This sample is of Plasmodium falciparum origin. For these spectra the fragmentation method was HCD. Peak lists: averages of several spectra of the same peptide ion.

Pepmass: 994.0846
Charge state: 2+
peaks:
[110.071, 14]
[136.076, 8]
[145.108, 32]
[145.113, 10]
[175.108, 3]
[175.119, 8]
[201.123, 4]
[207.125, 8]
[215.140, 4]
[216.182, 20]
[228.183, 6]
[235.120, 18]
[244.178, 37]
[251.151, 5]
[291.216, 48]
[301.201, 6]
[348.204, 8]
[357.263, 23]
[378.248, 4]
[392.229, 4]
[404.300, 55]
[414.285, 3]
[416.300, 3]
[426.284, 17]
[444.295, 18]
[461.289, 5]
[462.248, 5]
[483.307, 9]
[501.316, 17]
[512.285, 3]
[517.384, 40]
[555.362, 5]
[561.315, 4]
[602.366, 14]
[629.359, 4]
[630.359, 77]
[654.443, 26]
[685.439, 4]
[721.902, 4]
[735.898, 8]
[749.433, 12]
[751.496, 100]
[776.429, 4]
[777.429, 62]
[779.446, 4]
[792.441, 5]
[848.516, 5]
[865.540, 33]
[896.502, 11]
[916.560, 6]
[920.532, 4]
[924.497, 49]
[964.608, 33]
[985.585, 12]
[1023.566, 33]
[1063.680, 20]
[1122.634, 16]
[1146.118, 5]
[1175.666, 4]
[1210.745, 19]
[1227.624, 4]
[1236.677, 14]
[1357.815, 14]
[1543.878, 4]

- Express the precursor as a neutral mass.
  It is 1986.155 Da, since (m/z − 1.00728) × 2 gives that value.

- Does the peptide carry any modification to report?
  Yes, the peptide is modified: an iTRAQ 4-plex tag on the N-terminus and an iTRAQ 4-plex tag on K15.

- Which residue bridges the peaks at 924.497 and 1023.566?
  With a residue mass of 99.068, valine (V) matches the gap of 99.069.

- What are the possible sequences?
  #1 [iTRAQ4plex]-VLSGEFFVVNPHLLK[iTRAQ4plex] [0.99]

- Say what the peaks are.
  imm. H (110.071), whole tag (145.108), int LS (201.123), int PH-CO (207.125), a(1) (216.182), int PH (235.120), b(1) (244.178), int HL (251.151), y(1) (291.216), int PHL (348.204), b(2) (357.263), y(2) (404.300), a(3) (416.300), b(3)-H2O (426.284), b(3) (444.295), int PHLL (461.289), int NPHL (462.248), b(4)-H2O (483.307), b(4) (501.316), y(3) (517.384), a(5) (602.366), b(5) (630.359), y(4) (654.443), b(12)^2 (735.898), a(6) (749.433), y(5) (751.496), b(6) (777.429), b(13)^2 (792.441), y(6)-NH3 (848.516), y(6) (865.540), a(7) (896.502), b(7) (924.497), y(7) (964.608), b(8) (1023.566), y(8) (1063.680), b(9) (1122.634), y(9) (1210.745), b(10) (1236.677), y(10) (1357.815), y(12) (1543.878)